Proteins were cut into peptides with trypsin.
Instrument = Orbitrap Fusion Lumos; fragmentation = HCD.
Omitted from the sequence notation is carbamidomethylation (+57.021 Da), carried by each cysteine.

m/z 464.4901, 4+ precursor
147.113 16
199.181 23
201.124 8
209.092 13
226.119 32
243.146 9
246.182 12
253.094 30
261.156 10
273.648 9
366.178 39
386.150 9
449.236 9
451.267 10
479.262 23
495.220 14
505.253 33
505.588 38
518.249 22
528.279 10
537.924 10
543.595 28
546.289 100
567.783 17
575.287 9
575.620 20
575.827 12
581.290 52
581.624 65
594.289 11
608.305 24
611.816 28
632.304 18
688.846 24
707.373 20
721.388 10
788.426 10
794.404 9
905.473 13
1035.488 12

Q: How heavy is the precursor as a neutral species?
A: (m/z − 1.00728) × 4 = 1853.931 Da.

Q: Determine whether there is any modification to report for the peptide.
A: No reportable modification.

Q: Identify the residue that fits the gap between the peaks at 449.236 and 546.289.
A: The interval measures 97.053 and matches proline (P), residue mass 97.053.

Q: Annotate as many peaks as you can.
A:
147.113: y1 +K
261.156: y2 +N
449.236: y4 +ST
546.289: y5 +P
273.648: y5++
788.426: y7 +NK
1035.488: y9 +SC
518.249: y9++
567.783: y10++ +V
632.304: y11++ +E
688.846: y12++ +L
505.253: y13+++ +H
543.595: y14+++ +D
581.290: y15+++ +L
479.262: b4
721.388: b6 +LE
243.146: y2-H2O
528.279: y5-H2O
199.181: a2
451.267: a4
253.094: int. DH
366.178: int. LDH
495.220: int. DHLE
505.588: y13+++ M+1
581.624: y15+++ M+1

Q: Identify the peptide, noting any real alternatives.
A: {"ILDHLEVSCNKPSTNK": "99%"}

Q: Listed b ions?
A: b4 and b6.

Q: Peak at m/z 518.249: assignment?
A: m/z 518.249 is due to y9++, that is, the last 9 residues (SCNKPSTNK), charge 2+.

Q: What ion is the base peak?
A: m/z 546.289 is y5: the last 5 residues (PSTNK), charge 1+.